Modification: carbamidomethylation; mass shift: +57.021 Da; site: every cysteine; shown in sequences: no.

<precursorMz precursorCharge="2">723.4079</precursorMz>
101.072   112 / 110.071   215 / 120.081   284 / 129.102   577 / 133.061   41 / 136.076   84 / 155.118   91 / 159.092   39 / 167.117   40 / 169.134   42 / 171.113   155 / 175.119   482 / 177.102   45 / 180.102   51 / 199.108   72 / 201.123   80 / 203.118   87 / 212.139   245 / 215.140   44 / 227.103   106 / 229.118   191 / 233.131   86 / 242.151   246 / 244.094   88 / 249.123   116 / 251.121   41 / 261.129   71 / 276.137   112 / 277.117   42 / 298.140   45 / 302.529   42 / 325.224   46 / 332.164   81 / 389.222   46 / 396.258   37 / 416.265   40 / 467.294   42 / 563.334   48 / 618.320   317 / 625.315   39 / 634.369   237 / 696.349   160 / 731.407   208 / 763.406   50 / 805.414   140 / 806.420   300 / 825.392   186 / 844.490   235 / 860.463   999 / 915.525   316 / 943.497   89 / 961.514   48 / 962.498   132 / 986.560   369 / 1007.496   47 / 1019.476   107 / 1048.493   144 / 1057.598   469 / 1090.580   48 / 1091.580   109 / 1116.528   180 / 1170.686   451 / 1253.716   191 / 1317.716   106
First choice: KM(+15.99)IAAALLGALSDR 99%
Elemental formula: C62H112N18O19S
Share of listed intensity explained: 40%
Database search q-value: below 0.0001
Residues whose order the peaks leave open: G9-D13
Peaks accounted for:
  175.119 y1
  1057.598 y11
  1170.686 y12
  986.560 y10
  618.320 y6
  915.525 y9
  242.151 LGA internal
  212.139 b2-CH4SO
  844.490 y8
  731.407 y7
  1253.716 y13-CH4SO
  276.137 b2
  1317.716 y13
  332.164 M(+15.99)IA internal
  325.224 b3-CH4SO
  389.222 b3
  467.294 b5-CH4SO
  396.258 b4-CH4SO
Probable second peptide in the scan: FEKGETLDQLM(+15.99)PEAFAAVR (3+, m/z 723.36): b2 277.117, y4 416.265, y5 563.334, y6 634.369, y7 763.406, b7 805.414, y8 860.463, y9 1007.496, b9 1048.493

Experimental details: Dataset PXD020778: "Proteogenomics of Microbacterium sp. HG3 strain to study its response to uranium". Sample from Microbacterium sp. Digestion of the proteins employed trypsin. Tandem mass spectra were obtained on Q Exactive HF.